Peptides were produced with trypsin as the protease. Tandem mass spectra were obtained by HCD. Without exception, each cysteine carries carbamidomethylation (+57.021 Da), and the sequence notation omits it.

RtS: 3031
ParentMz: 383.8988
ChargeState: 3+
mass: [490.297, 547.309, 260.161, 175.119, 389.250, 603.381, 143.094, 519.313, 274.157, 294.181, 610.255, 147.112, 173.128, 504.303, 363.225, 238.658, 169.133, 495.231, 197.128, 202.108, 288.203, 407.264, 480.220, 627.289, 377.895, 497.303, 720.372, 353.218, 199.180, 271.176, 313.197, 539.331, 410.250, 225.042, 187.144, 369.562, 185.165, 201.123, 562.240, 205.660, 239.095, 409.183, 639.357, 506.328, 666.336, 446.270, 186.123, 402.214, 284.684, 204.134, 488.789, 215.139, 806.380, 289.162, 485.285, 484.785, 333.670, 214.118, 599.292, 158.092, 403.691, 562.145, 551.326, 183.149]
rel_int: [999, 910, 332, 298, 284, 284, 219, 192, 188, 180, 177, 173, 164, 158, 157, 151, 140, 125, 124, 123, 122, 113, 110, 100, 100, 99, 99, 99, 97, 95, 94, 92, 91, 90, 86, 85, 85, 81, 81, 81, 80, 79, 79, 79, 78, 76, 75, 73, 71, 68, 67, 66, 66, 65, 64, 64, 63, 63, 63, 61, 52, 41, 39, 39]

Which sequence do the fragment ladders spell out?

From precursor m/z 383.8988 and charge 3+, the neutral mass comes to 1148.675 Da.

Start at 19.018 (water plus a proton) and follow the y series from the C-terminus:
y1 175.119: +156.101 = R
y2 288.203: +113.084 = L/I
y3 389.250: +101.047 = T
y4 490.297: +101.047 = T
y5 603.381: +113.084 = L/I
Going from the last y ion to the whole peptide (MH+): 546.30 = an unassigned stretch

Reading from the N-terminal end, the b series starts at a proton (1.007):
b2 313.197: +312.190 = possibly R + R
b3 410.250: +97.053 = P
b4 547.309: +137.059 = H

So far the sequence reads [312.190 Da]PHLTTLR, with masses in place of the unread parts. I and L are not distinguished.

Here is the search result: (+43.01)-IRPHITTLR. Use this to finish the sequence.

312.190 = (+43.01)-IR (calculated 312.191)
Its calculated mass is 1148.678 Da, and the precursor gives 1148.675.

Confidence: 99%
Ions assigned: 158.092 (y1-17), 175.119 (y1), 186.123 (y3-18(2+)), 187.144 (IT-28 internal), 197.128 (IT-18 internal), 215.139 (IT internal), 271.176 (y2-17), 274.157 (b4(2+)), 288.203 (y2), 313.197 (b2), 377.895 (precursor-18(3+)), 389.250 (y3), 410.250 (b3), 488.789 (y8-17(2+)), 490.297 (y4), 497.303 (y8(2+)), 504.303 (RPHI internal), 519.313 (a4), 547.309 (b4), 603.381 (y5)